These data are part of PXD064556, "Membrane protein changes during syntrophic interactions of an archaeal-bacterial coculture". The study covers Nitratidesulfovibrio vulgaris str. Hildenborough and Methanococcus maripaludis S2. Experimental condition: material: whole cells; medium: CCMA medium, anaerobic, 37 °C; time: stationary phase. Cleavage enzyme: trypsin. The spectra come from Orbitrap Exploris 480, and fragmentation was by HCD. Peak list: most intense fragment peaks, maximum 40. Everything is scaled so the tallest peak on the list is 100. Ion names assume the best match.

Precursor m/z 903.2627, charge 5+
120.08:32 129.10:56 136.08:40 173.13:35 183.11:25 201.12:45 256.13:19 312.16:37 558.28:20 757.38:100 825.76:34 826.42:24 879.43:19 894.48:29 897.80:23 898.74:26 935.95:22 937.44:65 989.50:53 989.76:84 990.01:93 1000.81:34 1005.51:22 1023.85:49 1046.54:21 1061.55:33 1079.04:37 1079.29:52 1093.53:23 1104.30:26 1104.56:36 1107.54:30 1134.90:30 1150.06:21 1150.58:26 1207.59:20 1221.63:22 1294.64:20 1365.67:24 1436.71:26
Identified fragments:
ion	m/z
y13++	757.38
y7+	937.44
y27+++	1023.85
b2+	201.12
immonium Y	136.08
b3-H2O+	312.16
a2+	173.13
y28+++	1061.55
immonium F	120.08
y9+	1107.54
y30+++	1134.90
b8-NH3+	894.48
b11-NH3+	1150.58
b2-H2O+	183.11
y19++	1093.53
y16++	935.95
y20++	1150.06
b5+	558.28
Proposed peptide: VTELDPKQQAGYLADEDVLKIESVLEDPATHGIPSWMFNR (highly likely, 90%)
Formula: C201H311N51O65S
Calculated mass: 4511.2319 Da
Matched intensity: 46%
Bonds covered: 11 of 39
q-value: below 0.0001
From protein: Small ribosomal subunit protein uS13 (rps13, Q6LXN1)
Stretches of unproven order: V1-T2, E3-D5, P6-A10, G11-Y12, A14-K20, E22-V24, L25-D27, P28-H31, G32-I33, P34-R40